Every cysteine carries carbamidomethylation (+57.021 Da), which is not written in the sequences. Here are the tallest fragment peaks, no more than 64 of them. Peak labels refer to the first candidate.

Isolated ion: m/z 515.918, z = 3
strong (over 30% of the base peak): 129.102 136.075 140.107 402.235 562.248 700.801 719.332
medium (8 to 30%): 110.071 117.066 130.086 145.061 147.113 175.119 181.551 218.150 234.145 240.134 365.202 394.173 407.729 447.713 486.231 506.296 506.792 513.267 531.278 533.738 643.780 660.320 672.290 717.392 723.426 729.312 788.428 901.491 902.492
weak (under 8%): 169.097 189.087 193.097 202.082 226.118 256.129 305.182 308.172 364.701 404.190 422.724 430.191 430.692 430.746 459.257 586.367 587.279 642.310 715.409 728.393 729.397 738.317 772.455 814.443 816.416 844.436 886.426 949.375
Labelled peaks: 147.113 (y1); 234.145 (y2); 305.182 (y3); 402.235 (y4); 531.278 (y5); 660.320 (y6); 844.436 (y7); 422.724 (y7 2+); 486.231 (b4); 587.279 (b5); 886.426 (b7); 129.102 (y1-H2O); 130.086 (y1-NH3); 513.267 (y5-H2O); 642.310 (y6-H2O)
Rank 1: AREETDK[+56.0262]EEPASK (highly likely)
Modified residues: propionylation on K7
Explained intensity: 24%

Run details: The study covers Escherichia coli and Homo sapiens. Recorded for this sample: strain: A549; material: cells; treatment: 4% formaldehyde fixation; dose: 1 mM labeling reagent; time: 30 min labeling; medium: Ham's F-12K with 10% FBS. Proteins were digested with trypsin. Instrument = Orbitrap Eclipse; fragmentation = HCD.